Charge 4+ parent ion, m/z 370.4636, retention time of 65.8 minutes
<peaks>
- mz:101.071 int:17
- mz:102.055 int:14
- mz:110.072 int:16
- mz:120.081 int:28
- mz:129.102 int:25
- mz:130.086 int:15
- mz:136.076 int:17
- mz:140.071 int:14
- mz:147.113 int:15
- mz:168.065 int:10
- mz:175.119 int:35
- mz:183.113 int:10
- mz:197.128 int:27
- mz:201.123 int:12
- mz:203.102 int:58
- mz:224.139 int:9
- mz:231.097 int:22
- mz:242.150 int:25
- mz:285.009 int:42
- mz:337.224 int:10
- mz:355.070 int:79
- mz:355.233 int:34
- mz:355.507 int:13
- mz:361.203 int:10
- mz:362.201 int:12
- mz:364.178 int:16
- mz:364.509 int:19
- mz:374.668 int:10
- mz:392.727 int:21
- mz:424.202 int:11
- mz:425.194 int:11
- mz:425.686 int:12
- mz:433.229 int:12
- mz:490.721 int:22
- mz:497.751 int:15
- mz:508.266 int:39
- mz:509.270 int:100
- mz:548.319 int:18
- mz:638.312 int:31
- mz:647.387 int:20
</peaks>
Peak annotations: 147.113 y1; 242.150 b2; 355.233 b3; 129.102 y1-H2O; 130.086 y1-NH3; 433.229 y7-H2O^2; 497.751 y8-NH3^2; 224.139 b2-H2O; 337.224 b3-H2O; 101.071 a1; 102.055 imm. E; 110.072 imm. H
Assignment: QLLLQEVENHKK 90%
Modifications: none; Molecular formula: C65H111N19O20; Calculated mass: 1477.8253 Da; Share of listed intensity explained: 22%; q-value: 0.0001; Taxon: Mus musculus; Observed mass: 1477.825 Da

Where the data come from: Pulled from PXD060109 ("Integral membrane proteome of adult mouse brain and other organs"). Sample organism: Mus musculus. Cleavage enzyme: trypsin.